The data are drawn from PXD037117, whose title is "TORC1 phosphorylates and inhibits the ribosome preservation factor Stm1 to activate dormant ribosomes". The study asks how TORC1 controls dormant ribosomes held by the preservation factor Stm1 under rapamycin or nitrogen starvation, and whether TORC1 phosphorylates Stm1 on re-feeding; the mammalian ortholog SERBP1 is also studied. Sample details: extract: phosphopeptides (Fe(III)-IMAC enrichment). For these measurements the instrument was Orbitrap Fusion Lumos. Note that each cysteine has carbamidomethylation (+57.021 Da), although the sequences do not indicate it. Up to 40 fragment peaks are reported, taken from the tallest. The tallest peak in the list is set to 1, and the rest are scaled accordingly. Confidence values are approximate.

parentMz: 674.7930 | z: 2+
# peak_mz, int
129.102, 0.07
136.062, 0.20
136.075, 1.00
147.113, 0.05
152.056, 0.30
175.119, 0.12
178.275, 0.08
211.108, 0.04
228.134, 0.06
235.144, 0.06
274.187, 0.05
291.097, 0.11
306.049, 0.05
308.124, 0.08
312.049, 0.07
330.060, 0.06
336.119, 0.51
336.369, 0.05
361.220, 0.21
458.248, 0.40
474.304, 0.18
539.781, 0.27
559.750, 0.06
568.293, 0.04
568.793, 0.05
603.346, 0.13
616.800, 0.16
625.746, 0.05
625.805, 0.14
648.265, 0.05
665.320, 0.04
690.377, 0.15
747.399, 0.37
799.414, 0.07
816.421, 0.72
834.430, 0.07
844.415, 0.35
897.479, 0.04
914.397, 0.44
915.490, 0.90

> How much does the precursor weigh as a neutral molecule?
1347.571 Da, from (m/z − 1.00728) × 2.

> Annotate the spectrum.
Y immonium (136.08), y9-H3PO4 (915.49), y8-H3PO4 (816.42), b3 (336.12), y8 (914.40), y9-H3PO4 2+ (458.25), y7 (747.40), y10-H3PO4 2+ (539.78), y3 (361.22), y4 (474.30), y6 (690.38), parent-H3PO4 2+ (625.81), y5 (603.35), y1 (175.12), a3 (308.12), y11-H3PO4 2+ isotope (568.79), y2 (274.19), b7-H3PO4 (648.27), y11-H3PO4 2+ (568.29)

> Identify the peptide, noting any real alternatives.
DGYVS[Phospho]GSEISVR (confidence 99%)

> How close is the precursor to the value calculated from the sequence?
Theoretical m/z 674.7927; mass error +0.5 ppm.

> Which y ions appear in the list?
y1, y2, y3, y4, y5, y6, y7 and y8.

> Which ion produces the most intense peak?
m/z 136.075 represents Y immonium, namely the immonium ion of tyrosine.

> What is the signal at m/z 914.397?
The ion y8 accounts for m/z 914.397: the last 8 residues (SGSEISVR), charge 1+.